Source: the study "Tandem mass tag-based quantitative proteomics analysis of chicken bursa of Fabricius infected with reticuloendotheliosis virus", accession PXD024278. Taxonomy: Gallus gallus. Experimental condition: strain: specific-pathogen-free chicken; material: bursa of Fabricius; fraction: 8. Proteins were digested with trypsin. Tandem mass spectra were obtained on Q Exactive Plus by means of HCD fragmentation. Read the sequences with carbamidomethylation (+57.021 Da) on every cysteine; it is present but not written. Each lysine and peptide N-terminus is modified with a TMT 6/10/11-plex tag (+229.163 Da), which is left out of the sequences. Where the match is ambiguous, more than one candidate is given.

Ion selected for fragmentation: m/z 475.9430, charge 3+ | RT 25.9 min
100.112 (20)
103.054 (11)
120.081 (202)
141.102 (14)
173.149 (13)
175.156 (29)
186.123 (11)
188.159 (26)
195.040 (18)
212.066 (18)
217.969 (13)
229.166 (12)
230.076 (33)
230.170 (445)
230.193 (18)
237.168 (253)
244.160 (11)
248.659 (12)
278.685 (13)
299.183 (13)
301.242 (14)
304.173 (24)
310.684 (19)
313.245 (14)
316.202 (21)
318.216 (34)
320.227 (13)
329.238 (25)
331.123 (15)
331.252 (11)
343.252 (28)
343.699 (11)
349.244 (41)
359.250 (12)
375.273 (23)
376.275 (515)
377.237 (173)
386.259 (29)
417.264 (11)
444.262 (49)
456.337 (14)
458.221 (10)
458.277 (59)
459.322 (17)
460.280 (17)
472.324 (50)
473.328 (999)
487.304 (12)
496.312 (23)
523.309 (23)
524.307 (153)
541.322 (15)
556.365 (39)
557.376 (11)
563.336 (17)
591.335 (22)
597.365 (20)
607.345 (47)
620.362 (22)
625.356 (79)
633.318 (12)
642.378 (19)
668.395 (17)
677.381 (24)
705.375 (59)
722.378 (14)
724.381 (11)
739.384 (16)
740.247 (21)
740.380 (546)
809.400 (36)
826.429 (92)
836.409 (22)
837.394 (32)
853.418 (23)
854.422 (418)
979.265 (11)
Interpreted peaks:
- y1, 376.275
- y2, 473.328
- y2^2, 237.168
- b1, 377.237
- b2, 524.307
- b3, 625.356
- b4, 740.380
- b5, 854.422
- y1-NH3, 359.250
- b3-H2O, 607.345
- b5-H2O, 836.409
- b5-NH3, 837.394
- a1, 349.244
- a2, 496.312
- a3, 597.365
- a5, 826.429
- int(DN), 230.076
- int(TDN), 331.123
- imm F, 120.081
- cleaved tag, 230.170
Rank 1: FFTDNVPK
How sure: 99%
Matched intensity: 78% | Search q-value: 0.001 | Measured neutral mass: 1424.807 Da